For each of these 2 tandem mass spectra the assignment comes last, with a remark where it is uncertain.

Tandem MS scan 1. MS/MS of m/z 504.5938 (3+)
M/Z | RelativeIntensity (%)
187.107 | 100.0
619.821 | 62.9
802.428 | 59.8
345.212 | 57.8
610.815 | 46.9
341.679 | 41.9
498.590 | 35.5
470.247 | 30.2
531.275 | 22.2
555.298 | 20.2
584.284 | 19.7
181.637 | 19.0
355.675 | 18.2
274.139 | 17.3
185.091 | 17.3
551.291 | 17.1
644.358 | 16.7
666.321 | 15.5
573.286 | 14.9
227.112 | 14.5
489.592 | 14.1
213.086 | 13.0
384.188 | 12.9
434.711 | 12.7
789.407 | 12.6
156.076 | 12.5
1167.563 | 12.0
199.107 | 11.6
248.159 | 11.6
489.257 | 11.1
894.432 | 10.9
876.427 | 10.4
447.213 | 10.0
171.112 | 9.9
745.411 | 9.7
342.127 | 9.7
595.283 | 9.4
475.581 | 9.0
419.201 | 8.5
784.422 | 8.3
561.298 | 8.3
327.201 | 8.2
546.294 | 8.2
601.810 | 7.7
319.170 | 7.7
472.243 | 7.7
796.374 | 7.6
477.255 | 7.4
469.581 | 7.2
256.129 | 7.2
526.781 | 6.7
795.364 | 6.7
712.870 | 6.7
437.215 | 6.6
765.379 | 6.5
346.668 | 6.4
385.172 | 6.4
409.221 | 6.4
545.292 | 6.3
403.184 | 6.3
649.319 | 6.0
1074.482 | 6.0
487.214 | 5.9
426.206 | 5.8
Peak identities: 619.821 [y12 2+] | 802.428 [y8] | 345.212 [y3] | 610.815 [y12-H2O 2+] | 498.590 [precursor-H2O 3+] | 470.247 [y9 2+] | 531.275 [y5] | 555.298 [y11 2+] | 584.284 [b11 2+] | 355.675 [b6 2+] | 274.139 [b2] | 644.358 [y6] | 573.286 [b5] | 384.188 [b7 2+] | 434.711 [b8 2+] | 1167.563 [b11] | 199.107 [int. PT] | 248.159 [y2] | 171.112 [int. GL] | 745.411 [y7] | 475.581 [y13 3+] | 784.422 [y8-H2O] | 327.201 [y3-H2O] | 546.294 [y11-H2O 2+] | 256.129 [b2-H2O] | 712.870 [y13 2+] | 437.215 [int. EGLH] | 346.668 [b6-H2O 2+] | 385.172 [b3-H2O] | 409.221 [int. LHGT] | 545.292 [a5] | 403.184 [b3]
Shortlist:
1. SK(cm)EGLHGTLGEPTK (moderate)

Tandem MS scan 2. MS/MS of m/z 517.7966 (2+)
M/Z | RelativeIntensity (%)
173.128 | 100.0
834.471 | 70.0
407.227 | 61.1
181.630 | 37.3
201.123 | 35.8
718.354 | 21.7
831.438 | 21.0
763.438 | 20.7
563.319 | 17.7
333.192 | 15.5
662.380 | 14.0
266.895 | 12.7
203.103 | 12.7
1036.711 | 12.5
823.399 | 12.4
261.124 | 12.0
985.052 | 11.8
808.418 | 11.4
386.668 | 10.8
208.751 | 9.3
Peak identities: 173.128 [a2] | 834.471 [y8] | 407.227 [y3] | 201.123 [b2] | 763.438 [y7] | 563.319 [y5] | 662.380 [y6] | 261.124 [int. PY]
Shortlist:
1. TVATVGVPYK (very strong)

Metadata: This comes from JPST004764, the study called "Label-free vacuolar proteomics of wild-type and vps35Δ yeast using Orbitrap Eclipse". Sample organism: Saccharomyces cerevisiae. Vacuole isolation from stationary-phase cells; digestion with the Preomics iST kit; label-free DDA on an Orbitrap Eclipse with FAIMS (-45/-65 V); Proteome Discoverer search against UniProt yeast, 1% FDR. Proteins were digested with trypsin. The spectra come from Orbitrap Eclipse, and fragmentation was by HCD.